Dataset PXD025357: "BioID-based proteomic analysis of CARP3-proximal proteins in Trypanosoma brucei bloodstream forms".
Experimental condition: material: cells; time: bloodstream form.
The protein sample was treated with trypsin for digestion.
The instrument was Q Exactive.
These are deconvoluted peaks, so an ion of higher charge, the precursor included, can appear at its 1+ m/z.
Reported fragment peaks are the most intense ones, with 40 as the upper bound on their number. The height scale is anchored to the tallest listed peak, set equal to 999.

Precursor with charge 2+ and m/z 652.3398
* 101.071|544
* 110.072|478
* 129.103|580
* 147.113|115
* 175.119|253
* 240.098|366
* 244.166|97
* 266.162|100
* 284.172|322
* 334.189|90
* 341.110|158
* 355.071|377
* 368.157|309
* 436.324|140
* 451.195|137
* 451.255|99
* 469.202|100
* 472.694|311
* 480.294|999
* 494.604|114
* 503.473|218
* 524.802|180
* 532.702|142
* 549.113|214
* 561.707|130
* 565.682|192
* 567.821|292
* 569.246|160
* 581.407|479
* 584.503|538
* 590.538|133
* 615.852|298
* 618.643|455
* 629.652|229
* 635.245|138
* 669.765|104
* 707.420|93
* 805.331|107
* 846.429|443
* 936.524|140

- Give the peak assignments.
  147.113	y1
284.172	y2
480.294	y4
707.420	y6
936.524	y8
240.098	b2
368.157	b3
469.202	b4
129.103	y1-H2O
266.162	y2-H2O
451.195	b4-H2O
334.189	int PVH
101.071	immonium Q
110.072	immonium H

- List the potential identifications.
    [Gln->pyro-Glu]-QQQTQQVPVHK	near certain

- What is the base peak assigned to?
  The ion y4 accounts for m/z 480.294: the last 4 residues (PVHK), charge 1+.

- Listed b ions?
  b2, b3 and b4.

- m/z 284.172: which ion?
  m/z 284.172 represents y2, namely the last 2 residues (HK), charge 1+.